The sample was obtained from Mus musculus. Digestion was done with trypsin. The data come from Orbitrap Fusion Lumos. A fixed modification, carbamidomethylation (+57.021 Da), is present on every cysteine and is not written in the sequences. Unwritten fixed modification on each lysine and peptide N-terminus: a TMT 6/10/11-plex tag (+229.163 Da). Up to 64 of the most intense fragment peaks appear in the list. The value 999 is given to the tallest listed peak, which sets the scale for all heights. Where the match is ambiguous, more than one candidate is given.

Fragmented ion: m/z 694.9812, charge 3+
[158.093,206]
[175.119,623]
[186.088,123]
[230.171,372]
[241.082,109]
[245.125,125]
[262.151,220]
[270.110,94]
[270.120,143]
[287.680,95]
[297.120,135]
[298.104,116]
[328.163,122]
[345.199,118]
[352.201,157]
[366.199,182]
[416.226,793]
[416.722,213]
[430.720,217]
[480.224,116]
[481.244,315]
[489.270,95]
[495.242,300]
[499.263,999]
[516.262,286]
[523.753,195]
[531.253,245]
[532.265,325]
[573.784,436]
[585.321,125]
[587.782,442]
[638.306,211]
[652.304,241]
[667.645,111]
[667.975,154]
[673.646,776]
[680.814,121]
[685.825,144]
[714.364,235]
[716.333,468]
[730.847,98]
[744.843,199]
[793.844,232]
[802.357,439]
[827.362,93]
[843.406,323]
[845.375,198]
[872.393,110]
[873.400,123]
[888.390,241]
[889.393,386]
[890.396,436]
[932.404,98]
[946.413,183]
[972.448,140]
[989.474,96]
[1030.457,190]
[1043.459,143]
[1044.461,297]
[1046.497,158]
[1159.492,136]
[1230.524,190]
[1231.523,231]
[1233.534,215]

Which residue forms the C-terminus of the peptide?
Arginine (R).

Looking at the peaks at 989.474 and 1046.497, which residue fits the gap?
Taking the difference yields 57.023, in agreement with glycine (G), residue mass 57.021.

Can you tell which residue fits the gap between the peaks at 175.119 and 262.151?
Peak-to-peak difference 87.032; matches serine (S), residue mass 87.032.

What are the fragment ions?
175.12 [y1 +R], 262.15 [y2 +S], 480.22 [y4 +AM(ox)], 366.20 [b4^2], 430.72 [b5^2 +E], 989.47 [b6 +E], 495.24 [b6^2], 1046.50 [b7 +G], 523.75 [b7^2], 587.78 [b8^2 +Q], 652.30 [b9^2 +E], 680.81 [b10^2 +G], 744.84 [b11^2 +Q], 802.36 [b12^2 +D], 158.09 [y1-NH3], 245.13 [y2-NH3], 416.23 [y4-CH4SO], 531.25 [y5-CH4SO], 716.33 [y7-CH4SO], 845.38 [y8-CH4SO], 1030.46 [y10-CH4SO], 585.32 [b3-NH3], 714.36 [b4-NH3], 843.41 [b5-NH3], 972.45 [b6-NH3], 793.84 [b12-NH3^2], 673.65 [prec-CH4SO^3], 230.17 [cleaved tag]

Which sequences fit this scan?
SREEEEGQEGQDAM(ox)SR [confident]

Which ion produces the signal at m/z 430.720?
At m/z 430.720: b5^2, corresponding to the first 5 residues (SREEE), charge 2+.

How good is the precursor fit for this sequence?
Since the calculated m/z is 694.9780, the error works out to +4.6 ppm.

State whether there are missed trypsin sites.
Total missed: 1 (after R2).

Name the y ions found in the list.
y1, y2 and y4.